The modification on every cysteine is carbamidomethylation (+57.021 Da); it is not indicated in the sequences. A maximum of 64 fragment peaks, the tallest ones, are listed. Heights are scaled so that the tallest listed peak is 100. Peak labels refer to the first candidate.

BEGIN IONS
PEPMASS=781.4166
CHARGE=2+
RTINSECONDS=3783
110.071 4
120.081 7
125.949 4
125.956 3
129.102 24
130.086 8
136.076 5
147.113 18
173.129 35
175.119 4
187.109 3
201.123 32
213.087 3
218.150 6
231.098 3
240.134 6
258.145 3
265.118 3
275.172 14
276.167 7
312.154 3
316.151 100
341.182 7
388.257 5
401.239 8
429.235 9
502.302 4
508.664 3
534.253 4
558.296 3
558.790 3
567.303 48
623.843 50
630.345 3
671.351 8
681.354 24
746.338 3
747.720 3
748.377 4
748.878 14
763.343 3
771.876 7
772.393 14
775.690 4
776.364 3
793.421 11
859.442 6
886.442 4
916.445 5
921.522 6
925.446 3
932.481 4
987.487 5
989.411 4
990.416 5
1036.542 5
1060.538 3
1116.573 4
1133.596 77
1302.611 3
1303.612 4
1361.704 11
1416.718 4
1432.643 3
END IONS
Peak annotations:
  147.113 y1
  218.150 y2
  275.172 y3
  388.257 y4
  502.302 y5
  793.421 y7
  921.522 y8
  1036.542 y9
  1133.596 y10
  567.303 y10 2+
  623.843 y11 2+
  1361.704 y12
  681.354 y12 2+
  201.123 b2
  316.151 b3
  429.235 b4
  932.481 b8
  1060.538 b9
  129.102 y1-H2O
  130.086 y1-NH3
  258.145 y3-NH3
  1116.573 y10-NH3
  558.296 y10-H2O 2+
  558.790 y10-NH3 2+
  173.129 a2
  401.239 a4
  213.087 int PD
  341.182 int PDK
  136.076 immonium Y
Best match: SIDLPDKYQNLGAK, probability 0.99
Mods: none
Molecular formula: C69H112N18O23
Monoisotopic mass: 1560.8148 Da
Precursor mass error: +2.5 ppm
Matched intensity: 76%
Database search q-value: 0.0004
Observed mass: 1560.819 Da
Residues whose order the peaks leave open: S1-I2

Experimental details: Organisms in this study: Caenorhabditis briggsae and Pristionchus pacificus. Conditions of this sample: material: whole animals (gravid adults); genotype: wild type; treatment: IgG control (rabbit IgG); time: adult; extract: immunoprecipitation. Proteolysis: trypsin. Fragment spectra were generated by HCD and measured on Q Exactive Plus.